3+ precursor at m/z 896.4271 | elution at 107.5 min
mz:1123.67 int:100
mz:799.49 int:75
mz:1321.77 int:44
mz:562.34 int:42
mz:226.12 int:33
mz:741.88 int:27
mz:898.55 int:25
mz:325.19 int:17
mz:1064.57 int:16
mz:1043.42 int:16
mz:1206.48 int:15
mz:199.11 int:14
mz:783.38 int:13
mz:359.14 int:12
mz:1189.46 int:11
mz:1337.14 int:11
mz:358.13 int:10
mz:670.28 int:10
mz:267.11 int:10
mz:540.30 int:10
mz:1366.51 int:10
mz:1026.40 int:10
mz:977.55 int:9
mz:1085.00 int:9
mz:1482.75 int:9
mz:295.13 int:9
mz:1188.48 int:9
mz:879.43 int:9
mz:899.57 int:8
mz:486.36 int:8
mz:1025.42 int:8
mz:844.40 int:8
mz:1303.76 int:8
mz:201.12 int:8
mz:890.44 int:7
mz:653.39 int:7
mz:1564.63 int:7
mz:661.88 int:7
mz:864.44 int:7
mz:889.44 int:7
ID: GDQGPNTGGMGAYC(cam)PTPQVPTDLLLK 90%
Mods: carbamidomethylation on C14; Monoisotopic mass: 2686.2731 Da; Error: -5.1 ppm; Bond coverage: 9 of 25; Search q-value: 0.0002; Cleavage: one end was not made by the enzyme; Residues the ladder does not order: G1-G4, P5-T7, G8-A12, P15-T16, P17-Q18, P20-D22, L23-K26
Matched peaks:
PT internal: 199.11
PQ internal: 226.12
PQV internal: 325.19
b4: 358.13
C(cam)PT internal: 359.14
y4: 486.36
PTDLL internal: 540.30
y10++: 562.34
PTDLLL internal: 653.39
b7: 670.28
y7: 799.49
y8: 898.55
b12-H2O: 1025.42
b12-NH3: 1026.40
b12: 1043.42
y10: 1123.67
b13-H2O: 1188.48
b13-NH3: 1189.46
b13: 1206.48
y12-H2O: 1303.76
y12: 1321.77
b14: 1366.51

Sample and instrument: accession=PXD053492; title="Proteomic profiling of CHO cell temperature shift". Derived from Cricetulus griseus. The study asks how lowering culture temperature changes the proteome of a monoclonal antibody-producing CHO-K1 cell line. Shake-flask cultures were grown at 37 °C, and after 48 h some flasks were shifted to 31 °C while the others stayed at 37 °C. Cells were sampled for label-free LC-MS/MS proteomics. Recorded for this sample: strain: CHO-K1 (monoclonal antibody producing); material: cells; medium: SFM-II; treatment: temperature shift to 31 °C. Cleavage enzyme: trypsin. Instrument used: Orbitrap Eclipse. Fragmentation used: HCD.